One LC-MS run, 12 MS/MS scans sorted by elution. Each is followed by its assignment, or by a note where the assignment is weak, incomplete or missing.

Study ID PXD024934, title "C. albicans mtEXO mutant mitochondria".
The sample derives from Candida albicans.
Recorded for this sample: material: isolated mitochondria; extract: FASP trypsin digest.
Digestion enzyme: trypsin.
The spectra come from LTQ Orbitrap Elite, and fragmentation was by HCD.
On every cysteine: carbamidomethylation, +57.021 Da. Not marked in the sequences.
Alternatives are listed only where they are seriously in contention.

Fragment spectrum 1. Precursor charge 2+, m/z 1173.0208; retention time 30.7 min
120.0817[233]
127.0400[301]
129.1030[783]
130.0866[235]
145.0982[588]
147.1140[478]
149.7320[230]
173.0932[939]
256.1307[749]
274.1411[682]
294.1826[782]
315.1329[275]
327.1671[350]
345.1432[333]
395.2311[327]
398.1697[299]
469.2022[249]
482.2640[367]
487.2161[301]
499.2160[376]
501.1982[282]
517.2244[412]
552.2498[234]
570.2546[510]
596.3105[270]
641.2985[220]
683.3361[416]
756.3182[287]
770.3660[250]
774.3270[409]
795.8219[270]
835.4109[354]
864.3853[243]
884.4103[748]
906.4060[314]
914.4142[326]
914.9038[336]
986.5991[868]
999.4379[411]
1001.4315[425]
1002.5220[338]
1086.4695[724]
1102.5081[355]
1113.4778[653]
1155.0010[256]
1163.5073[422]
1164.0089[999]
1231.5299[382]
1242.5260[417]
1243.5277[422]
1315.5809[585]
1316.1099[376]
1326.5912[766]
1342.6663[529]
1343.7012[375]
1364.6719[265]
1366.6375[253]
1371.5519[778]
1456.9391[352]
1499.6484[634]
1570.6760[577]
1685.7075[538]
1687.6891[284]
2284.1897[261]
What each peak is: 1164.0089 parent-NH3(2+); 173.0932 b2; 129.1030 y1-H2O; 294.1826 y2; 1371.5519 y12; 256.1307 b3-H2O; 884.4103 y8; 1086.4695 y21(2+); 274.1411 b3; 1113.4778 y10; 1499.6484 y13; 145.0982 a2; 1570.6760 y14; 1685.7075 y15; 570.2546 b7-H2O; 147.1140 y1; 1243.5277 y11 isotope; 1163.5073 parent-H2O(2+); 1242.5260 y11; 683.3361 y6; 517.2244 b6; 999.4379 y9; 774.3270 b9; 1231.5299 b13; 499.2160 b6-H2O; 482.2640 y4; 1102.5081 b12; 327.1671 b4-H2O; 345.1432 internal TAGD; 395.2311 y3; 914.4142 y17(2+); 756.3182 b9-H2O; 315.1329 internal AGDA; 596.3105 y5; 770.3660 y7; 130.0866 y1-NH3; 120.0817 imm. F; 641.2985 b8-H2O
Suggested sequence: TATAGDAADAKEENDNSSNSTFK as its M+1 isotope, probability 0.99
Modifications: none
Protein: Mitochondrial thiamine pyrophosphate carrier 1 (CAALFM_C304630WA, Q5ANI2)
Organism: Candida albicans
Precursor neutral mass: 2344.027 Da (M+1 peak)

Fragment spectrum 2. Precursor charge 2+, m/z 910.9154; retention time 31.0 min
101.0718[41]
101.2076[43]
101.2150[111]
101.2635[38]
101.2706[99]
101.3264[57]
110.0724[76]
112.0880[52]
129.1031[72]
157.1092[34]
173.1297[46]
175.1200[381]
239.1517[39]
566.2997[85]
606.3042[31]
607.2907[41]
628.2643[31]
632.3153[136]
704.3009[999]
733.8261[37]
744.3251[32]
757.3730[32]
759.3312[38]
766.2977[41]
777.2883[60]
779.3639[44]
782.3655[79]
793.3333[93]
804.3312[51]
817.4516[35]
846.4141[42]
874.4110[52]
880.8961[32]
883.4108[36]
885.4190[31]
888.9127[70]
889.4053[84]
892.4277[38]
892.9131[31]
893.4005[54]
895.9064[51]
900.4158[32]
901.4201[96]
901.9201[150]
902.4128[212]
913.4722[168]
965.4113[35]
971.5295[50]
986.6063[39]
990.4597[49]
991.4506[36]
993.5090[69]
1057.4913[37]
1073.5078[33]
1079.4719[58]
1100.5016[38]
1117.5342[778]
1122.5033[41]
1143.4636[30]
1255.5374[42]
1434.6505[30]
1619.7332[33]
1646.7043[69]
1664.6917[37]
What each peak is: -
Suggested sequence: unknown
Precursor neutral mass: 1819.816 Da

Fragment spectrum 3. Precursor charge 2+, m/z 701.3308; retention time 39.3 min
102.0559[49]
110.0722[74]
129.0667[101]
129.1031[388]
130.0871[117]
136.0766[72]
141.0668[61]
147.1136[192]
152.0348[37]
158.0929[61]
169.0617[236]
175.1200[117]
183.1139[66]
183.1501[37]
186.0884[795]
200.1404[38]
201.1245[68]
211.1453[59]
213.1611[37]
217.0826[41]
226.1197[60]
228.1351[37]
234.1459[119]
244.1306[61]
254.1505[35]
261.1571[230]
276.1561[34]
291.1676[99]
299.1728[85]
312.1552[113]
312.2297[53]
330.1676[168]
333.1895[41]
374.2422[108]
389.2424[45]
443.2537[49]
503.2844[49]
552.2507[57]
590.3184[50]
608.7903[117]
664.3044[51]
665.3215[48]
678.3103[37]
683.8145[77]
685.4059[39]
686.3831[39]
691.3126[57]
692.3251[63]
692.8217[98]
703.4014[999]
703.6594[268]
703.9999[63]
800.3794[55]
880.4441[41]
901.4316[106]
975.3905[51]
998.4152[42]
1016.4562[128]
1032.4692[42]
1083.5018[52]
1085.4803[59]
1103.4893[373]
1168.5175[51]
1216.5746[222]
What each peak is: 186.0884 b2; 129.1031 y1-H2O; 1103.4893 y11; 169.0617 b2-NH3; 1216.5746 y12; 147.1136 y1; 1016.4562 y10; 234.1459 y2; 608.7903 y12(2+); 130.0871 y1-NH3; 901.4316 y9; 291.1676 y3; 692.8217 parent-NH3(2+); 299.1728 b3; 201.1245 internal LS; 183.1139 internal LS-H2O; 692.3251 parent-H2O(2+); 158.0929 a2; 1085.4803 y11-H2O; 552.2507 y11(2+); 800.3794 y8; 664.3044 y13-NH3(2+); 1168.5175 b12; 998.4152 b10; 217.0826 internal DT; 228.1351 internal GLG
Suggested sequence: GQLSDTSETGLGSK with a sodium ion in place of a proton (+21.982 Da) (unlocalised), probability 0.90
Protein: Endoplasmic reticulum chaperone BIP (KAR2, A0A1D8PG96)
Organism: Candida albicans
Precursor neutral mass: 1400.647 Da

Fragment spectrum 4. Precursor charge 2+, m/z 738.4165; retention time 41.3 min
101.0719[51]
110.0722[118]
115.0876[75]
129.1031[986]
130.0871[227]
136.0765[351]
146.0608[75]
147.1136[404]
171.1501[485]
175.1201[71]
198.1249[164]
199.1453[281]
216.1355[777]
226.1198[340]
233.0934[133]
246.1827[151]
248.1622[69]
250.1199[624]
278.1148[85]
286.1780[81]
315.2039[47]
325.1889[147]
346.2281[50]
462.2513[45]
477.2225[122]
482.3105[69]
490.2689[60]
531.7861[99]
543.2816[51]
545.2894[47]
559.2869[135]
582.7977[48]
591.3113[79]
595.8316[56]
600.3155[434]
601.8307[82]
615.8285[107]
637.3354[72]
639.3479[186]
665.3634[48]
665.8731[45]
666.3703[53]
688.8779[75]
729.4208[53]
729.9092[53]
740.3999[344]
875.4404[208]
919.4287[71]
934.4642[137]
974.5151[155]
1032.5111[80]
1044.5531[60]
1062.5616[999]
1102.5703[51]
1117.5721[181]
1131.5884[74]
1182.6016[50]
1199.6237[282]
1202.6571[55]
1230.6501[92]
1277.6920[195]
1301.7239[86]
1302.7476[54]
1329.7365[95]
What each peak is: 1062.5616 y10; 129.1031 y1-H2O; 171.1501 a2; 147.1136 y1; 199.1453 b2; 130.0871 y1-NH3; 1277.6920 y12; 639.3479 y12(2+); 1117.5721 b11; 246.1827 y2; 559.2869 b11(2+); 615.8285 b12(2+); 531.7861 y10(2+); 1230.6501 b12; 286.1780 b3; 688.8779 y13(2+); 1044.5531 y10-H2O; 595.8316 y11(2+); 1202.6571 a12; 729.9092 parent-NH3(2+); 665.3634 b13(2+); 315.2039 internal VSK
Suggested sequence: VVSKPGNANVELVK with a sodium ion in place of a proton (+21.982 Da); the site is not settled, probability 0.90
Protein: Mam33p (MAM33, A0A1D8PRG4)
Organism: Candida albicans
Precursor neutral mass: 1474.818 Da

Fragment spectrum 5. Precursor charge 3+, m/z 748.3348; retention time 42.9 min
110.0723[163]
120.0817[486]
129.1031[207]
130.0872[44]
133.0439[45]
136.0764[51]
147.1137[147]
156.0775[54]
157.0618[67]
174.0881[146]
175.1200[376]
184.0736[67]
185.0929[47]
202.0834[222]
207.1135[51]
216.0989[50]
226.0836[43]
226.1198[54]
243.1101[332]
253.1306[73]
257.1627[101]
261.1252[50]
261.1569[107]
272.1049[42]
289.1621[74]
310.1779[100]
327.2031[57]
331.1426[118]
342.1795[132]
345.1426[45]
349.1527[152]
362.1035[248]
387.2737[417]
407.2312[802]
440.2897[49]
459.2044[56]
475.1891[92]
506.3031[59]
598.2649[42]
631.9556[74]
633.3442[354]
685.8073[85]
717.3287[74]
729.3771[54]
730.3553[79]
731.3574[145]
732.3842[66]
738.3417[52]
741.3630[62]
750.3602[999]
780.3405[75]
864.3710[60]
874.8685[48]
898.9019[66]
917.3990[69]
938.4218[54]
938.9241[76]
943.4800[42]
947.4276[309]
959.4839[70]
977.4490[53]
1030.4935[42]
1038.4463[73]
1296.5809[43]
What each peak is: 120.0817 imm. F; 947.4276 y16(2+); 202.0834 b2; 129.1031 y1-H2O; 110.0723 imm. H; 349.1527 b3; 147.1137 y1; 174.0881 a2; 331.1426 b3-H2O; 261.1569 y2; 938.9241 y16-H2O(2+) isotope; 780.3405 y7; 717.3287 y12(2+); 631.9556 y16(3+); 917.3990 y8; 184.0736 b2-H2O; 898.9019 y15(2+); 459.2044 y8(2+); 938.4218 y16-H2O(2+); 130.0872 y1-NH3; 1296.5809 y11; 598.2649 internal PSFEH; 1030.4935 y9
Suggested sequence: NSFPSFEHHEIHSSSEENK as its M+1 isotope, probability 0.99
Modifications: none
Protein: Mitochondrial distribution and morphology protein 10 (MDM10, Q59LL4)
Organism: Candida albicans
Precursor neutral mass: 2241.983 Da (M+1 peak)

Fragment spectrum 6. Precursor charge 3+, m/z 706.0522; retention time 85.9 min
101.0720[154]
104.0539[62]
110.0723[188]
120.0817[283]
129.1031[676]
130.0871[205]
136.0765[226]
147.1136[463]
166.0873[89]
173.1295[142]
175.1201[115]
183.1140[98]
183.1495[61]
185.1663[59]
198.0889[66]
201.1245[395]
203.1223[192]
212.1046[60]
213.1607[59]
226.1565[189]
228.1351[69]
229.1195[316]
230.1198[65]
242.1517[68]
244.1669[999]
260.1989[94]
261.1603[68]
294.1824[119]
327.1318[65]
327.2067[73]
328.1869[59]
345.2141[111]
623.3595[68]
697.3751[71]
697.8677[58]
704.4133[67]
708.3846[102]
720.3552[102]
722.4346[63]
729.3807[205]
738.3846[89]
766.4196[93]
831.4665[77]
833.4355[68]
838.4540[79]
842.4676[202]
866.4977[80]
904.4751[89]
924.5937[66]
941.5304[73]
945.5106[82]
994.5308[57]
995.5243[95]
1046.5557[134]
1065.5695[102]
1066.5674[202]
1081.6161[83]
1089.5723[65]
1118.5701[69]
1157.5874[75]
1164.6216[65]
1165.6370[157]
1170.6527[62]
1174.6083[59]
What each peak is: 129.1031 y1-H2O; 147.1136 y1; 130.0871 y1-NH3; 729.3807 b7; 842.4676 b8; 101.0720 imm. Q; 1046.5557 y9; 260.1989 y2; 945.5106 y8; 831.4665 y7; 1157.5874 y10-NH3; 941.5304 b9; 1170.6527 b11; 1174.6083 y10
Suggested sequence: VKGDTLDLVQTNDQNTLLK as its M+1 isotope, probability 0.90
Modifications: none
Protein: Nucleoporin (CAALFM_CR00230WA, A0A1D8PRM4)
Organism: Candida albicans
Precursor neutral mass: 2115.135 Da (M+1 peak)

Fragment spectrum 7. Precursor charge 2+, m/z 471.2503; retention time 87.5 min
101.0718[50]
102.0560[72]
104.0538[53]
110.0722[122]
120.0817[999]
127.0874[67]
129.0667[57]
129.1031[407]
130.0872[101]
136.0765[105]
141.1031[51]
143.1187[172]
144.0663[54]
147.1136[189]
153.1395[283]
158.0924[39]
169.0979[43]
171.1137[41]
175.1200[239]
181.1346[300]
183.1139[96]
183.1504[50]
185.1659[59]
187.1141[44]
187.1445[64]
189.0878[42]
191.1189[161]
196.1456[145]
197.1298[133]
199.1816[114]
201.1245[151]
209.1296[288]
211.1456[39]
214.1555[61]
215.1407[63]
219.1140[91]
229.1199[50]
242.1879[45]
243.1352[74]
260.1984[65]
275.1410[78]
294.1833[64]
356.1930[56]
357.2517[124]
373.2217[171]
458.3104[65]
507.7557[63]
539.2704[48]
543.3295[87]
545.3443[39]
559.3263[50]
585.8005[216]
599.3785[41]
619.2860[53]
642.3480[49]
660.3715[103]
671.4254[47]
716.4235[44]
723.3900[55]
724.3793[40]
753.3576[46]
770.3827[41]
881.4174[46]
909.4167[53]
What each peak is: 120.0817 imm. F; 129.1031 y1-H2O; 147.1136 y1; 191.1189 a2; 130.0872 y1-NH3; 219.1140 b2; 294.1833 y2; 723.3900 y6; 104.0538 imm. M; 539.2704 y4
Suggested sequence: FAAIMNFK, probability 0.65; alternatively other, probability 0.35
Precursor neutral mass: 940.486 Da

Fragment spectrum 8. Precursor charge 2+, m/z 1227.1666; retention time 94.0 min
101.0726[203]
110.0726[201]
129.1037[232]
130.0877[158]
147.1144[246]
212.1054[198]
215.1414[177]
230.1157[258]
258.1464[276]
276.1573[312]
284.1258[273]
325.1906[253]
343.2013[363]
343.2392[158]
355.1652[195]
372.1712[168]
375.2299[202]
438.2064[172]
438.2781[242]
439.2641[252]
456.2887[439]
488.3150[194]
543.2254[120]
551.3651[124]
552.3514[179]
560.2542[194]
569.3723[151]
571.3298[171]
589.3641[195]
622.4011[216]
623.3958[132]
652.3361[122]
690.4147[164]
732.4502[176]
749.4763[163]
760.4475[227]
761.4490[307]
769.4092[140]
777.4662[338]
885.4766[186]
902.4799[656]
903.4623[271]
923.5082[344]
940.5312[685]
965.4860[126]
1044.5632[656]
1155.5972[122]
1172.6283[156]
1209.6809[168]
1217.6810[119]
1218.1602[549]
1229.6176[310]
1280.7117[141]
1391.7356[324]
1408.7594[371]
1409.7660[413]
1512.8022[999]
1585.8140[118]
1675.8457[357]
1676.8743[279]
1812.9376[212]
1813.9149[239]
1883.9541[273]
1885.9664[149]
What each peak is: 1512.8022 y15; 940.5312 b8; 1044.5632 y10; 1218.1602 parent-NH3(2+); 456.2887 b4; 1409.7660 b13 isotope; 1408.7594 b13; 343.2013 b3; 1675.8457 y16; 923.5082 b8-NH3; 777.4662 b7; 1391.7356 b13-NH3; 276.1573 y2; 761.4490 y7; 258.1464 y2-H2O; 284.1258 internal PGE; 1883.9541 y18; 230.1157 b2; 325.1906 b3-H2O; 439.2641 b4-NH3; 147.1144 y1; 438.2781 b4-H2O; 129.1037 y1-H2O; 760.4475 b7-NH3; 622.4011 b6-H2O; 1812.9376 y17; 101.0726 a1; 375.2299 y3; 110.0726 imm. H; 212.1054 b2-H2O; 355.1652 internal PGEA; 589.3641 y5; 488.3150 y4; 552.3514 b5-NH3; 215.1414 internal TI; 372.1712 internal AHY; 690.4147 y6; 749.4763 a7; 130.0877 y1-NH3; 1172.6283 y11; 569.3723 b5; 1280.7117 b12; 551.3651 b5-H2O; 1155.5972 y11-NH3; 1217.6810 parent-H2O(2+)
Suggested sequence: QTILIAHYPSGVQPGEATTLVEK as its M+1 isotope, probability 0.99
Modifications: none
Protein: Profilin (PFY1, P53696)
Organism: Candida albicans
Precursor neutral mass: 2452.319 Da (M+1 peak)

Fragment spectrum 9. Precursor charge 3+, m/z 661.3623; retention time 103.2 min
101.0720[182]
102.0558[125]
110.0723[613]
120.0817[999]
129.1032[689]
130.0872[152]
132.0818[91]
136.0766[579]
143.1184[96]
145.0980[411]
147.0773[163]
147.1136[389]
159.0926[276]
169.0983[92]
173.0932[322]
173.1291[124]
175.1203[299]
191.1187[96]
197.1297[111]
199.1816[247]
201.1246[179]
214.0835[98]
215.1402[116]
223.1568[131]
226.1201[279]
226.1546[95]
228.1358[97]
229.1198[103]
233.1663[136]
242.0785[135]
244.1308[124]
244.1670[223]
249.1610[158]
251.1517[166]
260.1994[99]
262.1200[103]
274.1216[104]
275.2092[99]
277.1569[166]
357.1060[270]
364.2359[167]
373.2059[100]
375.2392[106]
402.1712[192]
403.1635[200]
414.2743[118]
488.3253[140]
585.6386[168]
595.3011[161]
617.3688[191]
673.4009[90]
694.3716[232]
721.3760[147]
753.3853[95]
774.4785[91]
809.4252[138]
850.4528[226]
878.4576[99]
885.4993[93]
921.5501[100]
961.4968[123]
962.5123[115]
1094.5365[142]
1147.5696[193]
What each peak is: 110.0723 imm. H; 175.1203 y1; 199.1816 a2; 617.3688 y5; 585.6386 y15(3+); 364.2359 b3; 488.3253 y4; 809.4252 y14(2+); 102.0558 imm. E; 375.2392 y3
Suggested sequence: LLHLDELTDADKEIISR as its M+1 isotope, probability 0.80; alternatively other, probability 0.20
Precursor neutral mass: 1981.065 Da (M+1 peak)

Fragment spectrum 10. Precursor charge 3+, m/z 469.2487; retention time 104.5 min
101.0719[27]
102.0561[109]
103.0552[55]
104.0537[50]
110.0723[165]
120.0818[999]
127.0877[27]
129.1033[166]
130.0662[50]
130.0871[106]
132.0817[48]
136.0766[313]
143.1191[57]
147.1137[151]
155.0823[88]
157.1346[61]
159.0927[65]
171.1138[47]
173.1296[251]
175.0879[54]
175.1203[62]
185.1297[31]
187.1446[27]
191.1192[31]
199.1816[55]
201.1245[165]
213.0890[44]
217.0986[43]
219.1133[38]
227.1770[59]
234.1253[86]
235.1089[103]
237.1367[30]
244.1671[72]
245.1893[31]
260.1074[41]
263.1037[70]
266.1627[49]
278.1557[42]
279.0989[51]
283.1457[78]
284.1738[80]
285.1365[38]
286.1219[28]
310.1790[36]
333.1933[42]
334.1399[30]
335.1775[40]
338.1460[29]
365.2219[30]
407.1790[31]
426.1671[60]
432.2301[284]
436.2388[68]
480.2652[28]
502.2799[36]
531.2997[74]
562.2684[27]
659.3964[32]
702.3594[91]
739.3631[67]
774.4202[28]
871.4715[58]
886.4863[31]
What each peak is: 120.0818 imm. F; 432.2301 y4; 129.1033 y1-H2O; 147.1137 y1; 102.0561 imm. E; 130.0871 y1-NH3; 531.2997 y5; 104.0537 imm. M; 278.1557 y2; 335.1775 y3; 286.1219 internal PGM
Suggested sequence: FGLEGAEAVVPGMK as its M+1 isotope, probability 0.90
Modifications: none
Protein: 2-oxoglutarate dehydrogenase, mitochondrial (KGD1, A0A1D8PJ26)
Organism: Candida albicans
Precursor neutral mass: 1404.724 Da (M+1 peak)

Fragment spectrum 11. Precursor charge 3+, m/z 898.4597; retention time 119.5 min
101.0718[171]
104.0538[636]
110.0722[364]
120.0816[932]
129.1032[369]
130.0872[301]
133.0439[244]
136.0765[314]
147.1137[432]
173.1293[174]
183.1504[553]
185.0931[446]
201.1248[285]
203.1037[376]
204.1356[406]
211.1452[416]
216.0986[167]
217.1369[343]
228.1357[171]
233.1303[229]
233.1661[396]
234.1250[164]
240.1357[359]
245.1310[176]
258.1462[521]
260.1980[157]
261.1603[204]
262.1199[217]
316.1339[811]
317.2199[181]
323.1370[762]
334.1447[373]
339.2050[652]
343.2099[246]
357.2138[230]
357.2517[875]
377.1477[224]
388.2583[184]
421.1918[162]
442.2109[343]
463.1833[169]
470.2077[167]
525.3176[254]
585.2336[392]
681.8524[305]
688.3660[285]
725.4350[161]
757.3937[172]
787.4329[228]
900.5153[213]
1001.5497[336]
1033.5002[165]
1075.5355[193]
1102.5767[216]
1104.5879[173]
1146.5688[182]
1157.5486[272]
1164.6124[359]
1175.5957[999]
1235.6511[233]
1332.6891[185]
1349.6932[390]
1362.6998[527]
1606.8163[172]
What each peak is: 120.0816 imm. F; 1362.6998 y12; 258.1462 b3; 147.1137 y1; 129.1032 y1-H2O; 110.0722 imm. H; 240.1357 b3-H2O; 136.0765 imm. Y; 681.8524 y12(2+); 130.0872 y1-NH3; 688.3660 y6; 201.1248 b2; 357.2138 internal SGLV; 787.4329 y7; 1102.5767 y10; 900.5153 y8; 173.1293 a2; 1606.8163 y14; 228.1357 internal AGV; 463.1833 internal PYSD; 216.0986 internal SAG; 1033.5002 y19(2+)
Suggested sequence: ISGLVSAGVTDSPFPYSDIVTTTTHK, probability 0.90
Modifications: none
Protein: Serine hydroxymethyltransferase (SHM1, A0A1D8PRB3)
Organism: Candida albicans
Precursor neutral mass: 2692.357 Da
Termini: one end was not made by the enzyme

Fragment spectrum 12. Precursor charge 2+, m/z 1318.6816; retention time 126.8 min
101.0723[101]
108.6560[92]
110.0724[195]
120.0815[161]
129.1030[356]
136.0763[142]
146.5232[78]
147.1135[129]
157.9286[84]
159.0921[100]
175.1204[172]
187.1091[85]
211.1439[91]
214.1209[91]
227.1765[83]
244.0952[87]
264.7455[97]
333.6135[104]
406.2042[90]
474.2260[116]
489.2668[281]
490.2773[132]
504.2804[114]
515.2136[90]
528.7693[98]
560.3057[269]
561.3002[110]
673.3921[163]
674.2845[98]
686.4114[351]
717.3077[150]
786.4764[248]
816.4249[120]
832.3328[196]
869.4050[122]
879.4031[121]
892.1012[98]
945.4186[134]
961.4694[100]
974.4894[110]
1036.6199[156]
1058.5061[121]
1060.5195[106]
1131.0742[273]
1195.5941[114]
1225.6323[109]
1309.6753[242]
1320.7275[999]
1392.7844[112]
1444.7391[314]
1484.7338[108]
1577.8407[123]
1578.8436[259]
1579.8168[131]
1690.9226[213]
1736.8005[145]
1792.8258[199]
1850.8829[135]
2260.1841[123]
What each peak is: 129.1030 y1-H2O; 489.2668 y4; 1131.0742 y20-NH3(2+); 560.3057 y5; 1578.8436 y14; 786.4764 y7; 1309.6753 parent-H2O(2+); 832.3328 b7; 110.0724 imm. H; 673.3921 y6; 1036.6199 y9; 717.3077 b6; 1850.8829 b16; 945.4186 b8; 147.1135 y1; 869.4050 b15(2+); 1058.5061 b9; 474.2260 b4; 1195.5941 y21-NH3(2+); 1392.7844 y12; 101.0723 imm. Q
Suggested sequence: TKEDQDDIIN(deam)AQIDHILLANVEK, probability 0.75; alternatively TKEDQDDIINAQ(deam)IDHILLANVEK, probability 0.10; alternatively other, probability 0.15
Protein: Sla2p (SLA2, A0A1D8PRF5)
Organism: Candida albicans
Precursor neutral mass: 2635.349 Da